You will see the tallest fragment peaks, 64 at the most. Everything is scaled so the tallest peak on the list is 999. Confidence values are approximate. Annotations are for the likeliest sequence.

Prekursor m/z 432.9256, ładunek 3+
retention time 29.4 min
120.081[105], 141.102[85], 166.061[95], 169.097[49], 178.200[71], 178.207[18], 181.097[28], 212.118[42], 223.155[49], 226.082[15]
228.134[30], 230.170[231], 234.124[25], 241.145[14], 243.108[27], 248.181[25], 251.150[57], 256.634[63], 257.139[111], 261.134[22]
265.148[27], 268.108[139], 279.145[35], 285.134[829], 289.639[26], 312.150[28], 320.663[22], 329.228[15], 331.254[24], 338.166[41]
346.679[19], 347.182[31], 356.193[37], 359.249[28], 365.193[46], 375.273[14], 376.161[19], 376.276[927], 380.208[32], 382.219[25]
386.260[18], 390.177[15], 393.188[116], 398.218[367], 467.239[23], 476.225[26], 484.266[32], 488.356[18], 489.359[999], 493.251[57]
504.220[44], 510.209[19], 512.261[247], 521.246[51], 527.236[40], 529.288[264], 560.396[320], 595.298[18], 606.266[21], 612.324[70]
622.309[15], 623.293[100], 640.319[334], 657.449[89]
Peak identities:
120.08: immonium F
141.10: internal PA-CO
169.10: internal PA
223.16: internal HI-CO
228.13: internal IN
230.17: cleaved tag
243.11: internal NQ
251.15: internal HI
256.63: b4(2+)
257.14: a2
285.13: b2
312.15: b5-NH3(2+)
320.66: b5(2+)
329.23: y4(2+)
356.19: internal INQ
359.25: y1-NH3
365.19: internal HIN
376.28: y1
380.21: b3-H2O
398.22: b3
484.27: a4
489.36: y2
493.25: internal HINQ
512.26: b4
560.40: y3
612.32: a5
622.31: b5-H2O
623.29: b5-NH3
640.32: b5
657.45: y4
Top candidate: FHINQPALK(+229.16) (very high)
Modified residues: a TMT 6/10/11-plex tag on K9
Molecular formula: C58[13C]4H98N15[15N]O14
Backbone bonds with an ion: 7 of 8
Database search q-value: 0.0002
Species: Mus musculus
Order not fixed by the main ion series: F1-H2

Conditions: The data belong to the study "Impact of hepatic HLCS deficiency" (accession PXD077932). The sample was obtained from Mus musculus. The sample was digested using trypsin. Peptides were fragmented with HCD and the spectra were recorded on Orbitrap Fusion Lumos.